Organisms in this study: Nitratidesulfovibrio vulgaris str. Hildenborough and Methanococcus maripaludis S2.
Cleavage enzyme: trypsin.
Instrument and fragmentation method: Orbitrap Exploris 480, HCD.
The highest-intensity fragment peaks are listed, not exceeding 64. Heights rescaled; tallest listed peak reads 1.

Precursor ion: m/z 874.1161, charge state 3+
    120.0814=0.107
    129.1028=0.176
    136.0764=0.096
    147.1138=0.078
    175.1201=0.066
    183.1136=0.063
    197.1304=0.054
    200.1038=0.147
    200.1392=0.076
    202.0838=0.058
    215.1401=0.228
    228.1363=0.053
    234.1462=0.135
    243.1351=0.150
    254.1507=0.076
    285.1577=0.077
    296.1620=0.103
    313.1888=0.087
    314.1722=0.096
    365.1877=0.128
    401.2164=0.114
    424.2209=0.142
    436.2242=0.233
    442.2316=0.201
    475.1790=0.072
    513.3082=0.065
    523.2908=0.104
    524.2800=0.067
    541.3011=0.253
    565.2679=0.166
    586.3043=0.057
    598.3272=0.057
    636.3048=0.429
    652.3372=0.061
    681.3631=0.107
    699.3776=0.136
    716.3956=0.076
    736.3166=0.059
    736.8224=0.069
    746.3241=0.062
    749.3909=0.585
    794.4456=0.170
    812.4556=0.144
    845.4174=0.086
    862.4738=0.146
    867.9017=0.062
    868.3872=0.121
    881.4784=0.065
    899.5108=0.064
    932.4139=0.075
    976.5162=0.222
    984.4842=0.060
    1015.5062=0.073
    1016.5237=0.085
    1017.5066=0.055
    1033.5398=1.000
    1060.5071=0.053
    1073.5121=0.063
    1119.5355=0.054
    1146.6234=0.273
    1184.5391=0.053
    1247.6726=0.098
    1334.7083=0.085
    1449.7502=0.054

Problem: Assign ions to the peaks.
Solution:
147.1138	y1 +K
234.1462	y2 +S
365.1877	y3 +M
436.2242	y4 +A
565.2679	y5 +E
636.3048	y6 +A
749.3909	y7 +I
862.4738	y8 +I
976.5162	y9 +N
1033.5398	y10 +G
1146.6234	y11 +I
1247.6726	y12 +T
1334.7083	y13 +S
243.1351	b2 +EI
314.1722	b3 +A
442.2316	b4 +Q
541.3011	b5 +V
598.3272	b6 +G
699.3776	b7 +T
812.4556	b8 +I
129.1028	y1-H2O
296.1620	b3-H2O
424.2209	b4-H2O
523.2908	b5-H2O
681.3631	b7-H2O
794.4456	b8-H2O
881.4784	b9-H2O
215.1401	a2
513.3082	a5
200.1038	int AQ
200.1392	int QV-CO
202.0838	int NS
228.1363	int QV
285.1577	int QVG
313.1888	int IAQ

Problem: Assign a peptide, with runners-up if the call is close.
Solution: EIAQVGTISANSDSTIGNIIAEAMSK
P(correct): 0.99